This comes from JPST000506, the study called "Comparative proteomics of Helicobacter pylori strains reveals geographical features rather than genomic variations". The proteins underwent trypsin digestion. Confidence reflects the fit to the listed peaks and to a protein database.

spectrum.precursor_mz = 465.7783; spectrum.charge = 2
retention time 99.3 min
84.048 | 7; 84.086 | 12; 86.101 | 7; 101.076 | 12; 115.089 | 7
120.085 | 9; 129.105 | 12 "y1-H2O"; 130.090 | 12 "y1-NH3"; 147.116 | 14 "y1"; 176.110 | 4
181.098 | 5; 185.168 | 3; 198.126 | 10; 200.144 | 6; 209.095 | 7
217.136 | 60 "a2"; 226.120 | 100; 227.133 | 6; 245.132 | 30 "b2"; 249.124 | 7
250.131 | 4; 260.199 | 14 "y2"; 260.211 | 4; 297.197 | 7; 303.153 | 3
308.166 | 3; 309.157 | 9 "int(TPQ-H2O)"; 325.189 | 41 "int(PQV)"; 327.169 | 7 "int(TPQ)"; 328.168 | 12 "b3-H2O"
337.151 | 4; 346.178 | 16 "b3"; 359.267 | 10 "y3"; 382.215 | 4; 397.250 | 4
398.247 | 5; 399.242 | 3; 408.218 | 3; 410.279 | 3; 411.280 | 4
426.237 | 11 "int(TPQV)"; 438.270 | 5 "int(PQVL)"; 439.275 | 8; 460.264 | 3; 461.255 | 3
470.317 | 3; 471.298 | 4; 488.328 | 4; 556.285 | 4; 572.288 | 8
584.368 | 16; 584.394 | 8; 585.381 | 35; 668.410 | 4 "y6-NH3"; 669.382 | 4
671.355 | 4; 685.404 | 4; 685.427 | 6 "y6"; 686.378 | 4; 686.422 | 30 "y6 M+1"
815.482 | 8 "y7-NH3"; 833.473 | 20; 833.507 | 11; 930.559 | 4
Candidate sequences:
- PFTPQVLK as its M+1 isotope (90%)
Modifications: none
Theoretical neutral mass: 928.5382 Da
Bond coverage: 5 of 7
Precursor neutral mass: 929.542 Da (M+1 peak)
Stretches of unproven order: P1-F2, P4-Q5